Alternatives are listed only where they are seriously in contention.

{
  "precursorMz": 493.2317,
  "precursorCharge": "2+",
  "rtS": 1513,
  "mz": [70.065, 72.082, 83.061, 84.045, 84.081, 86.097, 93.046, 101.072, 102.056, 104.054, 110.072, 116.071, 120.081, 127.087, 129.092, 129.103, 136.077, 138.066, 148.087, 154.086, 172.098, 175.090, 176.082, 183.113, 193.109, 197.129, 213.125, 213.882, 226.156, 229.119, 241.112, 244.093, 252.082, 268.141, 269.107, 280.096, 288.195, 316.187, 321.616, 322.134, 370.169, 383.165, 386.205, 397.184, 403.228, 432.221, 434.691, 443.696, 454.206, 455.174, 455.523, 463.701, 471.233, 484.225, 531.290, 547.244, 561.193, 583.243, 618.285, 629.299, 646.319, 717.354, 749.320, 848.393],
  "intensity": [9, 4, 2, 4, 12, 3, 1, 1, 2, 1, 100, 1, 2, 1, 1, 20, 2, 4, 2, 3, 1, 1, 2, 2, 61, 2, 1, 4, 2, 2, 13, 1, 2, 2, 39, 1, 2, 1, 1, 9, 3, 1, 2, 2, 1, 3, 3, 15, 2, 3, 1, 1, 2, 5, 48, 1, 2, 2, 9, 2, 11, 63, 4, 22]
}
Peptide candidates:
1) HMADGAREV (0.99)
Modifications: none
Formula: C39H64N14O14S
Intensity explained: 62%
Bond coverage: 7 of 8
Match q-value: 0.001
Measured neutral mass: 984.449 Da
Peak labels: 72.082 imm(V), 84.045 imm(E-H2O), 102.056 imm(E), 104.054 imm(M), 110.072 imm(H), 229.119 y(2)-H2O, 241.112 a(2), 244.093 internal ADG, 269.107 b(2), 322.134 b(3)-H2O, 370.169 b(7)^2+, 386.205 y(3)-NH3, 403.228 y(3), 434.691 b(8)^2+, 455.174 b(4), 484.225 prec-H2O^2+, 531.290 y(5), 646.319 y(6), 717.354 y(7), 848.393 y(8)

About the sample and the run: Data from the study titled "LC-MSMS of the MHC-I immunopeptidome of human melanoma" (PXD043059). The analysed material came from Homo sapiens. The sample: extract: MHC class I immunoprecipitated peptides. A protease was not used on the sample before the peptides were measured. Analysis was carried out on orbitrap.